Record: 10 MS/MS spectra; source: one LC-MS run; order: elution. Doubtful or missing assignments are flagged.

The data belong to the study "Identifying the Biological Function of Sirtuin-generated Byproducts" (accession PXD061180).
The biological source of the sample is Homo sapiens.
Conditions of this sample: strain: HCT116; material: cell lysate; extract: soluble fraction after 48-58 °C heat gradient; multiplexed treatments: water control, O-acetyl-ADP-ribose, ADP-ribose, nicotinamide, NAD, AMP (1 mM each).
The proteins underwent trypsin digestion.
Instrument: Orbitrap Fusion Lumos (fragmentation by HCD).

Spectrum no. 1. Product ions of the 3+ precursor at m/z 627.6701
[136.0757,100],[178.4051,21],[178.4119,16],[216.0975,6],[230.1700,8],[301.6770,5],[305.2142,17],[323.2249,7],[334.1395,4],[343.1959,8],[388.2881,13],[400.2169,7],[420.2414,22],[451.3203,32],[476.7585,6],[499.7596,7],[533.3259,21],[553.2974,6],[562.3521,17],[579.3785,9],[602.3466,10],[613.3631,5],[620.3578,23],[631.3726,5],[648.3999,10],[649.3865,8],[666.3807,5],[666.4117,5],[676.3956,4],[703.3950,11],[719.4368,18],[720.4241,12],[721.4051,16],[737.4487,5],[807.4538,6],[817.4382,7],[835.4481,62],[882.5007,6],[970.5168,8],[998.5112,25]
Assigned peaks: no assignments
Top candidate: unknown

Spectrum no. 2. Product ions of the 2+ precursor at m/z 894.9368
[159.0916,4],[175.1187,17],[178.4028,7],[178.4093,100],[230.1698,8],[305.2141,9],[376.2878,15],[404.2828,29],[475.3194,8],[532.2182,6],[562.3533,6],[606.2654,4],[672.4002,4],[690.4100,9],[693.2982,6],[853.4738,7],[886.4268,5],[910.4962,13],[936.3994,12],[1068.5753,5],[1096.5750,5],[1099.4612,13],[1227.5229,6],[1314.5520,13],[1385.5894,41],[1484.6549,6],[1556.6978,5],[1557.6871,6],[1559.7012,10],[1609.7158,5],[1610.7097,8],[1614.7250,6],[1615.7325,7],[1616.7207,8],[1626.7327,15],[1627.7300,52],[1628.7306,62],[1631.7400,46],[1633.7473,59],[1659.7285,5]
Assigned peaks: 159.0916 [imm(W)]; 175.1187 [y1+]; 305.2141 [whole tag]; 376.2878 [a1+]; 404.2828 [b1+]; 475.3194 [b2+]; 532.2182 [y4-NH3+]; 562.3533 [b3+]; 606.2654 [y5+]; 672.4002 [b4-H2O+]; 690.4100 [b4+]; 693.2982 [y6+]; 853.4738 [b5+]; 886.4268 [precursor-NH3++]; 910.4962 [b6+]; 936.3994 [y8+]; 1068.5753 [a7+]; 1096.5750 [b7+]; 1099.4612 [y9+]; 1227.5229 [y10+]; 1314.5520 [y11+]; 1385.5894 [y12+]
Top candidate: (+304.21)-VASQYGWSGNMER - 0.99
Calculated mass: 1787.8586 Da
Mass error: +0.3 ppm
Matched intensity: 36%
Termini: one end was not made by the enzyme
Order not shown by the fragments: G9-E12

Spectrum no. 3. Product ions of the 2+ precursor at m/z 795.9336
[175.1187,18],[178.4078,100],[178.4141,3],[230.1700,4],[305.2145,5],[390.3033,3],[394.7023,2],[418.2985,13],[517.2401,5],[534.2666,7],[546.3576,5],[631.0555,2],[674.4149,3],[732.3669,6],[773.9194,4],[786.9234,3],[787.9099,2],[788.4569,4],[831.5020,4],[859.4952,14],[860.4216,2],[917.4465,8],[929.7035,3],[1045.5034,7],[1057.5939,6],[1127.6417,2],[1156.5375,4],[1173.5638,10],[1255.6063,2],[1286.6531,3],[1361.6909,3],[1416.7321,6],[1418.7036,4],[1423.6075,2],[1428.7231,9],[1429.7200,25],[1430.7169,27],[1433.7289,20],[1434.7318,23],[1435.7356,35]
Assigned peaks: 175.1187 [y1+]; 305.2145 [whole tag]; 390.3033 [a1+]; 418.2985 [b1+]; 517.2401 [y4-NH3+]; 534.2666 [y4+]; 546.3576 [b2+]; 674.4149 [b3+]; 732.3669 [y6+]; 786.9234 [precursor-H2O++]; 788.4569 [b5+]; 831.5020 [a6+]; 859.4952 [b6+]; 860.4216 [y8+]; 917.4465 [y9+]; 1045.5034 [y10+]; 1057.5939 [b8+]; 1156.5375 [y11-NH3+]; 1173.5638 [y11+]; 1416.7321 [b11+]
Top candidate: (+304.21)-LQQGGAPTPFDR - 0.99
Calculated mass: 1589.8486 Da
Mass error: +2.5 ppm
Matched intensity: 32%
Protein: ATP-dependent 6-phosphofructokinase, liver type (PFKL, P17858)
Termini: one end was not made by the enzyme
Order not shown by the fragments: P7-T8, P9-D11

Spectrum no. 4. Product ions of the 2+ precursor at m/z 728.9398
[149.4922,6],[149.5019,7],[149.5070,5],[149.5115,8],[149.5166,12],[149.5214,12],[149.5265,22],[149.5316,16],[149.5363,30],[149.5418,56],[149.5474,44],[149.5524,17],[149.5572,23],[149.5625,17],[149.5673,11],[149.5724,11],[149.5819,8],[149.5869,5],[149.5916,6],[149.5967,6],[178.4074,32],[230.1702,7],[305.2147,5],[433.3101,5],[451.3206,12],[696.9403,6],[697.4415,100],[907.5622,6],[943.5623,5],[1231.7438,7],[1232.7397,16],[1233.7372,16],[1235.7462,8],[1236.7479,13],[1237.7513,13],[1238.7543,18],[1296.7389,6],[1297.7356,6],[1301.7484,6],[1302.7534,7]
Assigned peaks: no assignments
Top candidate: no peptide assigned

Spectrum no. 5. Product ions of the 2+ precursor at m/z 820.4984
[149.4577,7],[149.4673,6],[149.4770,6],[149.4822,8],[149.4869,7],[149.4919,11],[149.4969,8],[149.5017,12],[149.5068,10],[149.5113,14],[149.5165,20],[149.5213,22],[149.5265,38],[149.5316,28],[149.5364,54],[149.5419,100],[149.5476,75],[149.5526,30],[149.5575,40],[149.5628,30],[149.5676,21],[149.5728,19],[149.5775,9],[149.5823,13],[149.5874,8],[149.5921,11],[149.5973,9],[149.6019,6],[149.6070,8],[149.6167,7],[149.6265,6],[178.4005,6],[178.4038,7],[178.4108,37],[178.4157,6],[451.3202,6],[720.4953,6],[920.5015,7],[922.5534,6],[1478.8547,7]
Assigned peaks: 451.3202 [y1+]; 720.4953 [y4+]; 920.5015 [b7+]; 922.5534 [y6+]
Top candidate: (+304.21)-SGVAVSDGVIK(+304.21) - 0.45

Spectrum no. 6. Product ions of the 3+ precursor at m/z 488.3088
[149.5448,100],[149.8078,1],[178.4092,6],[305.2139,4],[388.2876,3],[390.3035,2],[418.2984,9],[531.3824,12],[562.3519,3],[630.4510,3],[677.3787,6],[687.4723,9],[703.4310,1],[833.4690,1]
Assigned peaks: 305.2139 [whole tag]; 390.3035 [a1+]; 418.2984 [b1+]; 531.3824 [b2+]; 562.3519 [y2-H2O+]; 630.4510 [b3+]; 677.3787 [y3+]; 687.4723 [b4+]; 833.4690 [y5+]
Top candidate: (+304.21)-LLVGVD(-18.01)EK(+304.21) - 0.55; or (+304.21)-LLVGVDE(-18.01)K(+304.21) - 0.35
Protein: ATP-citrate synthase (ACLY, P53396)

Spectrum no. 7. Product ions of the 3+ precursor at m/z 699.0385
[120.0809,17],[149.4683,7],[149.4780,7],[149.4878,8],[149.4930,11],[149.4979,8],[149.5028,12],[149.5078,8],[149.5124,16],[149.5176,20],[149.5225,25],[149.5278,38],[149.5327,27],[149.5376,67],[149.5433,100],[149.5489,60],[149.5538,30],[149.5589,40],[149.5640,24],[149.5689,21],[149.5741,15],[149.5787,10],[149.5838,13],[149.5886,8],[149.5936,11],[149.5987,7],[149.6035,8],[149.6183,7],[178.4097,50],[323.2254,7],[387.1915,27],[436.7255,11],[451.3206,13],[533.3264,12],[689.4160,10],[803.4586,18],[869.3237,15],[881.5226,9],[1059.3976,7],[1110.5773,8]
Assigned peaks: 120.0809 [imm(F)]; 387.1915 [b4++]; 436.7255 [b5++]
Top candidate: (+304.21)-SEHDVLFQVTQFPSR with an M+1 precursor - 0.35

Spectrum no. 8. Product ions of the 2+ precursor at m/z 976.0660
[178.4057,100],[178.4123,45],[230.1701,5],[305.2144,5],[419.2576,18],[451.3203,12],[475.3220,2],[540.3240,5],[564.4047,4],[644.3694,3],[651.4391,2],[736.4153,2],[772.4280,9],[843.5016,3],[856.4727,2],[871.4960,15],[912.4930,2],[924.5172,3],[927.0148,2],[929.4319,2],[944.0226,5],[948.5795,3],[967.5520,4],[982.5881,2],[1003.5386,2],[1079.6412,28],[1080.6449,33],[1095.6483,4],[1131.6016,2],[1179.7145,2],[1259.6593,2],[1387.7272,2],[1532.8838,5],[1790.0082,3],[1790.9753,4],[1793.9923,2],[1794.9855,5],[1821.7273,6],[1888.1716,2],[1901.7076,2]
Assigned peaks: 305.2144 [whole tag]; 419.2576 [b1+]; 451.3203 [y1+]; 540.3240 [y7++]; 564.4047 [y2+]; 644.3694 [b3+]; 651.4391 [y3+]; 772.4280 [b5+]; 843.5016 [a6+]; 871.4960 [b6+]; 982.5881 [y6+]; 1079.6412 [y7+]; 1080.6449 [y7+ M+1]
Top candidate: (+304.21)-NPQAGVPPFSSLK(+304.21) with an M+1 precursor - 0.90
Calculated mass: 1949.1231 Da
Matched intensity: 39%
Protein: B-cell CLL/lymphoma 9-like protein (BCL9L, Q86UU0)
Order not shown by the fragments: P2-Q3, A4-G5, P8-S10

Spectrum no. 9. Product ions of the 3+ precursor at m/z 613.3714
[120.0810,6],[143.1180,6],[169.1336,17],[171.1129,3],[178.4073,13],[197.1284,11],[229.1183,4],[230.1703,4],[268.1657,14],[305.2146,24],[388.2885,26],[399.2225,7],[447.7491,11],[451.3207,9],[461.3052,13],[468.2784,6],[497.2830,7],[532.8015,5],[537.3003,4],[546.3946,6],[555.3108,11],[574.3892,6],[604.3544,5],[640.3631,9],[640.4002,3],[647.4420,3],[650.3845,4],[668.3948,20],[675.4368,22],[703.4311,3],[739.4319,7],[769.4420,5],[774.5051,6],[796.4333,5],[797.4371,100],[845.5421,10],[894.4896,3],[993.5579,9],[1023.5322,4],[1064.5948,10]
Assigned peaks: 143.1180 [internal VA-CO]; 169.1336 [internal PV-CO]; 171.1129 [internal VA]; 197.1284 [internal PV]; 268.1657 [internal PVA]; 305.2146 [whole tag]; 451.3207 [y1+]; 468.2784 [b1+]; 537.3003 [b2-H2O+]; 546.3946 [y2-H2O+]; 555.3108 [b2+]; 640.4002 [a3+]; 650.3845 [b3-H2O+]; 668.3948 [b3+]; 675.4368 [y3+]; 769.4420 [a4+]; 774.5051 [y4+]; 797.4371 [b4+]; 845.5421 [y5+]; 894.4896 [b5+]; 993.5579 [b6+]; 1064.5948 [b7+]
Top candidate: (+304.21)-YSLEPVAVE(-18.01)LK(+304.21) - 0.55

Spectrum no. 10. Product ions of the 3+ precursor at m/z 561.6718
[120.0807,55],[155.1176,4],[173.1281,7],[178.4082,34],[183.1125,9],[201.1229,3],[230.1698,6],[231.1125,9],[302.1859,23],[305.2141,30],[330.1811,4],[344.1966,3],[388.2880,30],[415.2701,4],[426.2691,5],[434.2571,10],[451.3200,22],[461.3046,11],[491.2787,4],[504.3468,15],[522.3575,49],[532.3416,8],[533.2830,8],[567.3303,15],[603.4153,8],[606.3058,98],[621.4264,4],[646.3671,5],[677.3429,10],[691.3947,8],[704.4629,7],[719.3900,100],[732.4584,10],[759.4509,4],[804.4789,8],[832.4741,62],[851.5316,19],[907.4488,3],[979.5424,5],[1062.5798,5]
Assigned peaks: 120.0807 [imm(F)]; 155.1176 [internal T(-18.01)V-CO]; 183.1125 [internal T(-18.01)V]; 231.1125 [internal FT(-18.01)]; 305.2141 [whole tag]; 330.1811 [internal FT(-18.01)V]; 344.1966 [internal LFT(-18.01)]; 426.2691 [y5++]; 434.2571 [b1+]; 451.3200 [y1+]; 491.2787 [b2+]; 504.3468 [y2-H2O+]; 522.3575 [y2+]; 603.4153 [y3-H2O+]; 606.3058 [b3+]; 621.4264 [y3+]; 691.3947 [a4+]; 704.4629 [y4+]; 719.3900 [b4+]; 804.4789 [a5+]; 832.4741 [b5+]; 851.5316 [y5+]; 979.5424 [b6+]; 1062.5798 [b7+]
Top candidate: (+304.21)-EGDLLFT(-18.01)VAK(+304.21) - 0.90
Calculated mass: 1681.9900 Da
Mass error: +2.1 ppm
Matched intensity: 75%
Protein: Eukaryotic translation initiation factor 3 subunit I (EIF3I, Q13347)
Order not shown by the fragments: none